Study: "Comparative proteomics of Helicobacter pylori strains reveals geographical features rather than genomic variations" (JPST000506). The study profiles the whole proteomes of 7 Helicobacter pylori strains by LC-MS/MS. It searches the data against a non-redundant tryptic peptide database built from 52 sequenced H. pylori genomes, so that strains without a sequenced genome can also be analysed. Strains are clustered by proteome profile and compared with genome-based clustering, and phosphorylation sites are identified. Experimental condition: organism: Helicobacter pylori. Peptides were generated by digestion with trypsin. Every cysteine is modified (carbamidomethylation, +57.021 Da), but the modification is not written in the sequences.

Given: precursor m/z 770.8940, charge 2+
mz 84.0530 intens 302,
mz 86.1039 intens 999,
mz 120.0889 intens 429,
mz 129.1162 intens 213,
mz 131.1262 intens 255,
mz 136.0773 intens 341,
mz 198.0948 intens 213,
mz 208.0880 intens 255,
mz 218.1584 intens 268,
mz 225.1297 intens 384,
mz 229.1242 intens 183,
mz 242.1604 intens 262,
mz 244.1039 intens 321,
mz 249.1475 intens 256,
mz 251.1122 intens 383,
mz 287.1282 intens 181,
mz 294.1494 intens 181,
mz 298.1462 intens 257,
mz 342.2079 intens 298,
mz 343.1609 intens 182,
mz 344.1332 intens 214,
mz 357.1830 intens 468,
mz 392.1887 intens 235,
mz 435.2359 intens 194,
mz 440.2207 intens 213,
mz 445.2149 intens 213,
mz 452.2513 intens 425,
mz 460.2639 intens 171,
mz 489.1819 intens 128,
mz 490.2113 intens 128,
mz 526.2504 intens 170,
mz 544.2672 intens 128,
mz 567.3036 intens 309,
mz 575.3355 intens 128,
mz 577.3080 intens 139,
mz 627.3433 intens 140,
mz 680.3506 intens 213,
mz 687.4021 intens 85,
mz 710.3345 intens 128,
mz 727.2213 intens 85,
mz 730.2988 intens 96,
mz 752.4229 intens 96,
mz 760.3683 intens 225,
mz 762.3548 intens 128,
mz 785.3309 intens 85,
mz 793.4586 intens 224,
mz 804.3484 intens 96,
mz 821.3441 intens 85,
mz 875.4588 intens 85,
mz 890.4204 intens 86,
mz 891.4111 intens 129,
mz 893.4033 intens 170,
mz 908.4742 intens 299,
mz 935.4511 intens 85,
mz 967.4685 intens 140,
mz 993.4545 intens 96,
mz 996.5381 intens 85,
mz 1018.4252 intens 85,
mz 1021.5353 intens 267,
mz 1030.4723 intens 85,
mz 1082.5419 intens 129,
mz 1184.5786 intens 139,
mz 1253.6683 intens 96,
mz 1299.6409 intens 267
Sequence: LQDYIDLLDSFAK
Probability correct: 99%
Chemical formula: C71H109N15O23; Precursor mass error: -5.6 ppm; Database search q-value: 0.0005
Interpreted peaks:
mz,ion
136.0773,imm Y
357.1830,b_3
452.2513,y_4
680.3506,y_6
793.4586,y_7
908.4742,y_8
1299.6409,y_11